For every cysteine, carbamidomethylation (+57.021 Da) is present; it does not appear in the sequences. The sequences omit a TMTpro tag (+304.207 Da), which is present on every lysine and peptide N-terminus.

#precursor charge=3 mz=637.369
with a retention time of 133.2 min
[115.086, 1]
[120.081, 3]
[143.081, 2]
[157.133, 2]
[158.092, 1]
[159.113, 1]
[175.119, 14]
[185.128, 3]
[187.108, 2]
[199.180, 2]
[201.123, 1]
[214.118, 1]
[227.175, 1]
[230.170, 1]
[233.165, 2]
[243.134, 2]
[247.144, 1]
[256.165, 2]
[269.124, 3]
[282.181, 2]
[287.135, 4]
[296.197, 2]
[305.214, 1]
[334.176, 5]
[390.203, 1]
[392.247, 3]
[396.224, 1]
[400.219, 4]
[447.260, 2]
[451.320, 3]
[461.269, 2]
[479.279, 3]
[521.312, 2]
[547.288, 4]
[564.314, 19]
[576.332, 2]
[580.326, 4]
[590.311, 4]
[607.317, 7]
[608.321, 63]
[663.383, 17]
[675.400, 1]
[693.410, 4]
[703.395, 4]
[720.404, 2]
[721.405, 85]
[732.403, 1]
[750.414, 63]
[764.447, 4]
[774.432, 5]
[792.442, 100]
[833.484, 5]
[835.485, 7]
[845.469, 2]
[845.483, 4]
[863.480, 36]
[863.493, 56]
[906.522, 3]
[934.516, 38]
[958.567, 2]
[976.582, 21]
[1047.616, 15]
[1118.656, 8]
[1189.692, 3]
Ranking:
1. SSELAAALLSVFLER, probability 0.99
Mods: only the fixed ones | Calculated mass: 1909.0845 Da | Share of listed intensity explained: 93% | Bond coverage: 12 of 14 | Neutral mass: 1909.085 Da
Ions assigned: internal-AA-CO = 115.086; imm(F) = 120.081; internal-AA = 143.081; internal-LA-CO = 157.133; y1-NH3 = 158.092; internal-SV-CO = 159.113; y1 = 175.119; internal-LA = 185.128; internal-SV = 187.108; internal-LL-CO = 199.180; internal-LS = 201.123; internal-AAA = 214.118; internal-LL = 227.175; internal-EL = 243.134; internal-VF = 247.144; internal-LAA = 256.165; y2-NH3 = 287.135; whole tag = 305.214; internal-SVF = 334.176; internal-FLE = 390.203; b1 = 392.247; y3-NH3 = 400.219; internal-LSVF = 447.260; b2-H2O = 461.269; b2 = 479.279; y4-NH3 = 547.288; y4 = 564.314; a3 = 580.326; b3-H2O = 590.311; b3 = 608.321; y5 = 663.383; a4 = 693.410; b4-H2O = 703.395; b4 = 721.405; y6-H2O = 732.403; y6 = 750.414; a5 = 764.447; b5-H2O = 774.432; b5 = 792.442; a6 = 835.485; b6-H2O = 845.469; y7-H2O = 845.483; b6 = 863.480; y7 = 863.493; a7 = 906.522; b7 = 934.516; y8-H2O = 958.567; y8 = 976.582; y10 = 1118.656; y11 = 1189.692

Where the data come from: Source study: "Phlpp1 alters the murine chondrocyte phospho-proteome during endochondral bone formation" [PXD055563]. The origin of the sample is Mus musculus. Sample conditions: material: chondrocytes; extract: total protein (unenriched); fraction: 12. Digested with trypsin. Source instrument: Orbitrap Fusion Lumos.